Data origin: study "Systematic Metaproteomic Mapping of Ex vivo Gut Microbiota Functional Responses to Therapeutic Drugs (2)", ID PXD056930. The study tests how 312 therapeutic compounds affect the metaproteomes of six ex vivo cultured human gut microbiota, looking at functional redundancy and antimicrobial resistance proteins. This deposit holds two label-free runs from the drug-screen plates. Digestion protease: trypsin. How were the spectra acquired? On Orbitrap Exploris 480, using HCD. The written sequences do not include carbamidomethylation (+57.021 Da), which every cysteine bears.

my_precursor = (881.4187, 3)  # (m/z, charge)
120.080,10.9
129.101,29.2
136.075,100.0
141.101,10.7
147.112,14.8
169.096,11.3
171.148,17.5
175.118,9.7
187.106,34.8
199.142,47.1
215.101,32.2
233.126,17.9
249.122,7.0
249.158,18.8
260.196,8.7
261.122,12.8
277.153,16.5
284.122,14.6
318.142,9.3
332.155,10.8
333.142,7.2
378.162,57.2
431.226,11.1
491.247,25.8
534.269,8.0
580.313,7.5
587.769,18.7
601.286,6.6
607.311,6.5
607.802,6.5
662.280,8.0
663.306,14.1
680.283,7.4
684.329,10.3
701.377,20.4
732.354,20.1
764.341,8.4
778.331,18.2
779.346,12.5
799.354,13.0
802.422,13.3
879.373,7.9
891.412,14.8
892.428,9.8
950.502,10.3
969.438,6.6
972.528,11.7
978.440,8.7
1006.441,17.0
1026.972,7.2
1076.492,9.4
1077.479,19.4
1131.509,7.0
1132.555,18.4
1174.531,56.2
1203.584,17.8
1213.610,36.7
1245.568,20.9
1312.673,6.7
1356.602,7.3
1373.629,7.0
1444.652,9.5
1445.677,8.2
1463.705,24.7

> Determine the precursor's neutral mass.
Neutral mass: 2641.234 Da; formula: (m/z − 1.00728) × 3.

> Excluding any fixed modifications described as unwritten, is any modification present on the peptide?
No modifications to list.

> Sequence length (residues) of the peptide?
23 residues.

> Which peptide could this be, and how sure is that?
DVYLVDYSDKAQAPADIDECNLK (very high)

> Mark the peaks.
m/z 129.101: y1-H2O
m/z 136.075: immonium Y
m/z 141.101: int AP-CO
m/z 147.112: y1
m/z 169.096: int AP
m/z 187.106: a2
m/z 215.101: b2
m/z 249.158: int YL-CO
m/z 260.196: y2
m/z 277.153: int YL
m/z 284.122: int PAD
m/z 332.155: y5++
m/z 378.162: b3
m/z 491.247: b4
m/z 534.269: y4
m/z 587.769: y10++
m/z 663.306: y5
m/z 778.331: y6
m/z 891.412: y7
m/z 969.438: y17++
m/z 1006.441: y8
m/z 1076.492: y19++
m/z 1077.479: y9
m/z 1174.531: y10
m/z 1245.568: y11
m/z 1356.602: y12-NH3
m/z 1373.629: y12
m/z 1444.652: y13
Probable co-eluting peptide: VVVPYACGLTPTNEIK, charge 2, m/z 880.97; its peaks: b2 199.142, y6 701.377, y7 802.422, y9 972.528, y10 1132.555, y13 1463.705